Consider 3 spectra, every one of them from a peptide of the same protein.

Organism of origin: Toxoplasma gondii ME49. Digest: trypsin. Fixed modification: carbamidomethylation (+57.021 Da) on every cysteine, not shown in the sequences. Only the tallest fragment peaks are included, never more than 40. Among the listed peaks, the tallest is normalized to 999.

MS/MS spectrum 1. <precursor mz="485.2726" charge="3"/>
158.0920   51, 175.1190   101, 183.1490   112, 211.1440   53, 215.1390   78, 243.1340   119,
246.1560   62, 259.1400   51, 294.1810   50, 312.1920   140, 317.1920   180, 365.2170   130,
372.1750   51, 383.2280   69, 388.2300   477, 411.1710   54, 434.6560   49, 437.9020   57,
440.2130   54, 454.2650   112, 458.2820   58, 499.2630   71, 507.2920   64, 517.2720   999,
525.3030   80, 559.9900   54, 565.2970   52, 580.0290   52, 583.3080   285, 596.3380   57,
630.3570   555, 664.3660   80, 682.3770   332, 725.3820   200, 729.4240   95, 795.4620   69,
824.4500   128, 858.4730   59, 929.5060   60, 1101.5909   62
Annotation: [(517.2720, "y(5)"), (630.3570, "y(6)"), (388.2300, "y(4)"), (583.3080, "int(PLTAAE)"), (725.3820, "b(8)"), (317.1920, "y(3)"), (312.1920, "int(PLT)"), (365.2170, "y(7)^2"), (824.4500, "b(9)"), (243.1340, "int(LE)"), (183.1490, "int(PL-CO)"), (454.2650, "b(5)"), (175.1190, "y(1)"), (729.4240, "y(7)"), (525.3030, "b(6)"), (215.1390, "int(LT)"), (499.2630, "y(5)-H2O"), (383.2280, "int(APLT)"), (507.2920, "b(6)-H2O"), (246.1560, "y(2)"), (1101.5909, "y(11)"), (929.5060, "y(9)"), (858.4730, "y(8)"), (596.3380, "b(7)"), (211.1440, "int(PL)"), (259.1400, "y(5)^2"), (158.0920, "y(1)-NH3"), (294.1810, "int(PLT-H2O)")]
ID: AAPLTAAEVLEAAAR (prob. 99%)

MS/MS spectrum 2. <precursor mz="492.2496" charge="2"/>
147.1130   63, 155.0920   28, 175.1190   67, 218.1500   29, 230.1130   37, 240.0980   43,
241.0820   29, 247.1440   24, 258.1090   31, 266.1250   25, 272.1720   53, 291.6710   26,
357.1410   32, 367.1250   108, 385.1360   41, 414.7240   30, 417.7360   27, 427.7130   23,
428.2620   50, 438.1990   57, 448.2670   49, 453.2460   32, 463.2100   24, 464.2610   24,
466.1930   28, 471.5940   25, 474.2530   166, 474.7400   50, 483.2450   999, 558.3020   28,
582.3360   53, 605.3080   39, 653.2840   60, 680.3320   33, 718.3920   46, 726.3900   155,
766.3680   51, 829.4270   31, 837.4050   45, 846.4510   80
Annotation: [(483.2450, "parent-H2O^2"), (726.3900, "y(7)"), (175.1190, "y(1)"), (272.1720, "y(2)"), (582.3360, "y(5)"), (240.0980, "b(2)-H2O"), (385.1360, "b(4)-NH3"), (230.1130, "a(2)"), (258.1090, "b(2)"), (241.0820, "b(2)-NH3"), (291.6710, "y(5)^2")]
ID: QEGSVPNPR (prob. 95%)

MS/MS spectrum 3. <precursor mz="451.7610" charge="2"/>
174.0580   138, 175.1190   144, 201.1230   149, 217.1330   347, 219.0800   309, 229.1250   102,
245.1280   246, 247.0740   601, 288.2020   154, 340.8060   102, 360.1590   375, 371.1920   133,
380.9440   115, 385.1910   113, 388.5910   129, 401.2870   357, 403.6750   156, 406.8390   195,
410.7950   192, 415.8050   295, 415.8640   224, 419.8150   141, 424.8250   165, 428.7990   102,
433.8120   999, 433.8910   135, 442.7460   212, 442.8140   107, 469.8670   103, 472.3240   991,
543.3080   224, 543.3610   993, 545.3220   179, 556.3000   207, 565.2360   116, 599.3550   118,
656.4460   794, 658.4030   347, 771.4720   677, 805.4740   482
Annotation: [(543.3610, "y(5)"), (472.3240, "y(4)"), (656.4460, "y(6)"), (771.4720, "y(7)"), (247.0740, "b(2)"), (360.1590, "b(3)"), (401.2870, "y(3)"), (219.0800, "a(2)"), (288.2020, "y(2)"), (175.1190, "y(1)"), (371.1920, "int(DLAA)")]
ID: MDLAAILR (prob. 99%)

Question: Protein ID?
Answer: AP2 domain transcription factor AP2VIII-4 (AP2VIII4, S8F1W8).